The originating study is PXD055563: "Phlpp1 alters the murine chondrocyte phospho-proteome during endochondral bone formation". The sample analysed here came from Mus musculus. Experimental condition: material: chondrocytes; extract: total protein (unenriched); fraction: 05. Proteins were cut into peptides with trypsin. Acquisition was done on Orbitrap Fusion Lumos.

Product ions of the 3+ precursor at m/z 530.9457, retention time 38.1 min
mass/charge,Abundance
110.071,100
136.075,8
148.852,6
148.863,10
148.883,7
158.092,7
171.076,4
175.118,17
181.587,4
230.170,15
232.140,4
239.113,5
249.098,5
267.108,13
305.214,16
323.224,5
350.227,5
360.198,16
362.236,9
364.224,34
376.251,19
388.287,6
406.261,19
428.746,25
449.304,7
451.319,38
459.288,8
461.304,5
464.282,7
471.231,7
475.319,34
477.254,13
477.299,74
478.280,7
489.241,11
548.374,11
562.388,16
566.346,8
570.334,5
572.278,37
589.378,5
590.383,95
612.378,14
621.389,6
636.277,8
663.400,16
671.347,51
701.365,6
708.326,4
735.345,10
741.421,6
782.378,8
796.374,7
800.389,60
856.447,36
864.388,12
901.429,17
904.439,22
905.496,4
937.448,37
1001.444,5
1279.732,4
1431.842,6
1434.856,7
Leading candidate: [TMTpro]-TAIHEVM[Oxidation]EQGR (prob. 99%)
Modified residues: a TMTpro tag on the N-terminus and oxidation on M7; Molecular formula: C60[13C]7H112N18[15N]2O22S; Explained intensity: 65%; Cleavages seen: 10 of 10; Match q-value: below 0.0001; Protein: DNA replication licensing factor MCM3 (Mcm3, P25206); Observed mass: 1589.815 Da
Fragment annotation:
imm. H	110.071
y1-NH3	158.092
y1	175.118
y2	232.140
HE-CO internal	239.113
HE-H2O internal	249.098
HE internal	267.108
whole tag	305.214
y3	360.198
b4++	364.224
b1	406.261
b5++	428.746
a2	449.304
b2-H2O	459.288
y4-H2O	471.231
b2	477.299
b6++	478.280
y4	489.241
a3	562.388
y5-CH4SO	572.278
b3	590.383
y5	636.277
b9-H2O++	671.347
y6	735.345
y7-CH4SO	800.389
y7	864.388
y8-CH4SO	937.448
y8	1001.444